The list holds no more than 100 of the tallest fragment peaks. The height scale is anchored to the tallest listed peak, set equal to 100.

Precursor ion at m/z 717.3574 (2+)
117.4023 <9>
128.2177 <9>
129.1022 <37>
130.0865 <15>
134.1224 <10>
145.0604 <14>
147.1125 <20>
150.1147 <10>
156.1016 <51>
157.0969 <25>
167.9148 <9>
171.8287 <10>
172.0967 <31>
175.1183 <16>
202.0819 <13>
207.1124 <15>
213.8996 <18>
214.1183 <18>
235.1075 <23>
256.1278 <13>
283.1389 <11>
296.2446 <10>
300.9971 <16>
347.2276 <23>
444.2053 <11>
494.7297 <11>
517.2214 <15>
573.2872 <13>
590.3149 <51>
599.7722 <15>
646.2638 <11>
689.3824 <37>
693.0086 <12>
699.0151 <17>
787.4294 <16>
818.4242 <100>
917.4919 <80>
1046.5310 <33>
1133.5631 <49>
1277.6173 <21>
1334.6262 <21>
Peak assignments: 129.1022 a2; 130.0865 y1-NH3; 145.0604 internal-GS; 147.1125 y1; 157.0969 b2; 202.0819 internal-GGS; 214.1183 b3; 283.1389 b4-H2O; 347.2276 y2; 444.2053 internal-NEK[+72.0211]; 517.2214 b6; 573.2872 y4-NH3; 590.3149 y4; 689.3824 y5; 818.4242 y6; 917.4919 y7; 1046.5310 y8; 1133.5631 y9; 1277.6173 y11
First choice: VGGSSEVEVNEK[+72.0211]K
Confidence: high
Modifications: lactylation on K12 | Elemental formula: C59H100N16O25 | Precursor mass error: -3.0 ppm | Source protein: Heat shock protein 60 (hsp60, I6ZGD4)

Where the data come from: Organism(s): Frankliniella sp. BIOUG14947-G11. Recorded for this sample: material: whole insect; extract: anti-lactyllysine immunoaffinity enrichment. The protease here was trypsin. Mass spectrometer Q Exactive HF, fragmentation HCD.